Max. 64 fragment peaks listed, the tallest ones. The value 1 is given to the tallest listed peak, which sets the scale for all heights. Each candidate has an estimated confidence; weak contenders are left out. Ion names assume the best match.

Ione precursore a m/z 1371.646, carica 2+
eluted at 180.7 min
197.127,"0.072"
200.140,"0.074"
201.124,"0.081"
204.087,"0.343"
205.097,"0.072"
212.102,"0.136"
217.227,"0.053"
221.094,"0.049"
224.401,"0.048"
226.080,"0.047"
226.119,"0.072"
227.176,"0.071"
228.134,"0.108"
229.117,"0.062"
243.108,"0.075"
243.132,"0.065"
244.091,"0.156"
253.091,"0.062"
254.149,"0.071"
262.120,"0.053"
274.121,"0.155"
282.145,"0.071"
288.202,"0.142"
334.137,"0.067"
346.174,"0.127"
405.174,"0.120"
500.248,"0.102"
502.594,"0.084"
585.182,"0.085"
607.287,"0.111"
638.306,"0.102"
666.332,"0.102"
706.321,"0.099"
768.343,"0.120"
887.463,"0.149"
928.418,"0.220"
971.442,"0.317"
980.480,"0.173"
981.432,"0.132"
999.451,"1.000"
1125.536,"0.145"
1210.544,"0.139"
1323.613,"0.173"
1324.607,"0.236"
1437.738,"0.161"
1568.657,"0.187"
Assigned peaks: 205.097 [b2], 334.137 [b3], 928.418 [b9], 999.451 [b10], 1210.544 [b12], 1323.613 [b13], 500.248 [b5-H2O], 981.432 [b10-H2O], 1324.607 [b13 13C]
Hits:
* GFELASADHAPNILNQDENEGQILF | 90%
Molecular formula: C120H180N32O42
Calculated mass: 2741.2933 Da
Matched intensity: 34%
Bonds covered: 6 of 24
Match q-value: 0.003
Protein match: Putative atp synthase subunit d (G4VGY6)
Observed mass: 2741.277 Da
Order taken from the database: G1-F2, L4-H9, P11-N12, L14-F25

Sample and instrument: Source organism: Schistosoma mansoni. Protease for the digest: trypsin.